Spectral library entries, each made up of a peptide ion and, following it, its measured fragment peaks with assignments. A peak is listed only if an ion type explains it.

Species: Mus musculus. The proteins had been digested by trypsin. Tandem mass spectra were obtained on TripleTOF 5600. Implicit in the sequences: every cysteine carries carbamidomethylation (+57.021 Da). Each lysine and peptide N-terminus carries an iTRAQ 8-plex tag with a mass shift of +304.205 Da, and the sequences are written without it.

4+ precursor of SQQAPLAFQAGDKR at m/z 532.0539
175.117,0.46 [y1]
282.181,0.33 [int APL]
304.209,0.35 [y2++]
305.209,0.49 [intact tag]
392.243,0.82 [b1]
502.293,0.38 [b2-H2O]
520.299,1.00 [b2]
563.327,0.24 [y7++]
607.416,0.77 [y2]
620.365,0.20 [a3]
648.362,0.81 [b3]
655.380,0.27 [y9++]
719.403,0.53 [b4]
779.460,0.19 [y4]
850.517,0.29 [y5]
978.559,0.21 [y6]
1125.630,0.28 [y7]
1196.663,0.34 [y8]
1406.820,0.58 [y10]
Confidence: firm, 99%

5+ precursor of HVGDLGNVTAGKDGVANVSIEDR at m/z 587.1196
110.070,0.23 [imm(H)]
157.095,0.06 [int VG]
158.091,0.11 [y1-NH3]
173.128,0.20 [int VT-CO]
175.118,0.46 [y1]
186.087,0.09 [int AN]
201.124,0.12 [int VT]
272.125,0.14 [int VGD]
273.117,0.10 [y2-NH3]
290.145,0.32 [y2]
305.208,0.20 [intact tag]
414.276,0.17 [a1]
419.190,0.26 [y3]
442.268,0.17 [b1]
532.272,0.26 [y4]
541.335,0.24 [b2]
548.815,0.06 [b8++]
561.366,0.07 [int AGK]
598.358,0.06 [b3]
605.349,0.11 [int GKD]
619.301,1.00 [y5]
676.386,0.08 [int AGKD]
713.386,0.25 [b4]
718.384,0.11 [y6]
798.469,0.09 [a5]
826.467,0.06 [b5]
832.412,0.19 [y7]
832.439,0.08 [y13++]
883.491,0.18 [b6]
903.451,0.22 [y8]
969.537,0.13 [a7]
997.532,0.96 [b7]
1059.551,0.06 [y10]
1096.589,0.08 [b8]
1179.640,0.16 [b9-H2O]
Confidence: firm, 99%

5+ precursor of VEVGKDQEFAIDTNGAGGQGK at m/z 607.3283
185.126,0.09 [int AI]
186.085,0.13 [int GQ]
229.119,0.11 [int EV]
305.211,0.38 [intact tag]
404.276,0.60 [b1]
451.313,0.41 [y1]
505.326,0.11 [a2]
508.335,1.00 [y2]
533.320,0.77 [b2]
605.354,0.15 [int GKD]
632.390,0.25 [b3]
636.400,0.09 [y3]
693.420,0.17 [y4]
704.421,0.09 [int VGKD]
733.415,0.22 [y5-NH3]
750.437,0.30 [y5]
820.958,0.10 [b9++]
856.465,0.11 [b10++]
878.500,0.12 [y7]
1121.716,0.17 [b5]
1236.738,0.39 [b6]
1364.784,0.18 [b7]
1493.838,0.51 [b8]
1711.969,0.22 [b10]
Confidence: firm, 99%